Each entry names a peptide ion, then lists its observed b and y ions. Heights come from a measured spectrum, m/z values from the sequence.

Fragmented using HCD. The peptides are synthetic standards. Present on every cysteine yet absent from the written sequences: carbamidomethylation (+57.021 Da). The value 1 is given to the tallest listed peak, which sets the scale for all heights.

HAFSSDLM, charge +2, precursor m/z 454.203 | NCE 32
m/z=150.058, y=1.000, assignment=y1;
m/z=263.142, y=1.000, assignment=y2;
m/z=645.263, y=0.950, assignment=b6;
m/z=209.103, y=0.730, assignment=b2;
m/z=356.172, y=0.480, assignment=b3;
m/z=530.236, y=0.090, assignment=b5;
m/z=758.347, y=0.090, assignment=b7;
m/z=443.204, y=0.080, assignment=b4

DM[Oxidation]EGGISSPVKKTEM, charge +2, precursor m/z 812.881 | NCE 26
m/z=738.356, y=1.000, assignment=b14(2+);
m/z=755.368, y=0.900, assignment=y14(2+);
m/z=1006.524, y=0.730, assignment=y9;
m/z=832.460, y=0.710, assignment=y7;
m/z=673.835, y=0.590, assignment=b13(2+);
m/z=263.070, y=0.420, assignment=b2;
m/z=508.244, y=0.410, assignment=y4;
m/z=681.850, y=0.380, assignment=y13(2+);
m/z=619.239, y=0.360, assignment=b6;
m/z=506.155, y=0.350, assignment=b5;
m/z=636.339, y=0.310, assignment=y5;
m/z=919.492, y=0.300, assignment=y8;
m/z=392.112, y=0.280, assignment=b3;
m/z=1233.651, y=0.260, assignment=y12;
m/z=617.329, y=0.220, assignment=y12(2+);
m/z=380.149, y=0.170, assignment=y3;
m/z=1245.614, y=0.160, assignment=b12;
m/z=1176.629, y=0.150, assignment=y11;
m/z=623.311, y=0.110, assignment=b12(2+);
m/z=1119.608, y=0.110, assignment=y10;
m/z=1362.693, y=0.110, assignment=y13;
m/z=449.134, y=0.080, assignment=b4;
m/z=793.303, y=0.060, assignment=b8

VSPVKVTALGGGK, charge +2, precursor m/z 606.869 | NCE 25
m/z=513.819, y=1.000, assignment=y11(2+);
m/z=557.335, y=0.208, assignment=y12(2+);
m/z=702.414, y=0.104, assignment=y8;
m/z=830.509, y=0.091, assignment=y9;
m/z=1026.631, y=0.078, assignment=y11;
m/z=603.346, y=0.065, assignment=y7;
m/z=187.108, y=0.039, assignment=b2;
m/z=318.177, y=0.026, assignment=y4;
m/z=383.229, y=0.026, assignment=b4;
m/z=415.758, y=0.026, assignment=y9(2+);
m/z=610.392, y=0.026, assignment=b6;
m/z=929.578, y=0.026, assignment=y10;
m/z=284.160, y=0.013, assignment=b3;
m/z=502.298, y=0.013, assignment=y6

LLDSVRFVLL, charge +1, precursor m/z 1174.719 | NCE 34
m/z=833.524, y=1.000, assignment=y7;
m/z=1061.635, y=0.540, assignment=y9;
m/z=684.404, y=0.230, assignment=b6;
m/z=1043.625, y=0.110, assignment=b9;
m/z=429.234, y=0.100, assignment=b4;
m/z=948.551, y=0.100, assignment=y8;
m/z=342.202, y=0.090, assignment=b3;
m/z=930.541, y=0.090, assignment=b8;
m/z=227.175, y=0.070, assignment=b2;
m/z=831.472, y=0.070, assignment=b7;
m/z=647.424, y=0.060, assignment=y5;
m/z=746.492, y=0.060, assignment=y6;
m/z=528.303, y=0.050, assignment=b5;
m/z=245.186, y=0.030, assignment=y2

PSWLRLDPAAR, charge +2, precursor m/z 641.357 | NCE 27
m/z=414.246, y=1.000, assignment=y4;
m/z=868.468, y=0.800, assignment=b7;
m/z=175.119, y=0.050, assignment=y1;
m/z=1107.595, y=0.040, assignment=b10;
m/z=640.357, y=0.020, assignment=b5

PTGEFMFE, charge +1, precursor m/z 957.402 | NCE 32
m/z=385.172, y=1.000, assignment=b4;
m/z=532.240, y=0.660, assignment=b5;
m/z=199.108, y=0.360, assignment=b2;
m/z=295.129, y=0.280, assignment=y2;
m/z=663.281, y=0.280, assignment=b6;
m/z=256.129, y=0.230, assignment=b3;
m/z=810.349, y=0.060, assignment=b7

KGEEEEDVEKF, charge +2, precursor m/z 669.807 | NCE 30
m/z=1045.432, y=1.000, assignment=b9;
m/z=294.181, y=0.903, assignment=y2;
m/z=817.321, y=0.585, assignment=b7;
m/z=916.389, y=0.561, assignment=b8;
m/z=166.086, y=0.220, assignment=y1;
m/z=1210.511, y=0.171, assignment=y10;
m/z=423.224, y=0.146, assignment=y3;
m/z=522.292, y=0.146, assignment=y4;
m/z=702.294, y=0.146, assignment=b6;
m/z=573.251, y=0.098, assignment=b5;
m/z=315.166, y=0.073, assignment=b3;
m/z=444.209, y=0.073, assignment=b4;
m/z=637.319, y=0.073, assignment=y5;
m/z=1173.527, y=0.073, assignment=b10;
m/z=186.124, y=0.049, assignment=b2;
m/z=895.404, y=0.049, assignment=y7;
m/z=1024.447, y=0.049, assignment=y8;
m/z=587.267, y=0.024, assignment=b10(2+);
m/z=766.362, y=0.024, assignment=y6;
m/z=1153.490, y=0.024, assignment=y9

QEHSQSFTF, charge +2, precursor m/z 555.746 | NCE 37
m/z=166.086, y=1.000, assignment=y1;
m/z=267.134, y=0.520, assignment=y2;
m/z=697.290, y=0.240, assignment=b6;
m/z=395.167, y=0.180, assignment=b3;
m/z=610.258, y=0.120, assignment=b5;
m/z=844.358, y=0.070, assignment=b7;
m/z=258.108, y=0.030, assignment=b2;
m/z=305.633, y=0.030, assignment=b5(2+);
m/z=349.149, y=0.020, assignment=b6(2+)

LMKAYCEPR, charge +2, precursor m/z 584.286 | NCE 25
m/z=462.224, y=1.000, assignment=y7(2+);
m/z=795.345, y=0.740, assignment=y6;
m/z=724.308, y=0.430, assignment=y5;
m/z=923.440, y=0.400, assignment=y7;
m/z=272.172, y=0.380, assignment=y2;
m/z=527.744, y=0.370, assignment=y8(2+);
m/z=444.264, y=0.180, assignment=b4;
m/z=896.400, y=0.160, assignment=b7;
m/z=561.245, y=0.150, assignment=y4;
m/z=245.132, y=0.110, assignment=b2;
m/z=373.227, y=0.070, assignment=b3;
m/z=607.327, y=0.060, assignment=b5;
m/z=1054.481, y=0.030, assignment=y8;
m/z=175.119, y=0.020, assignment=y1;
m/z=401.214, y=0.020, assignment=y3;
m/z=767.358, y=0.020, assignment=b6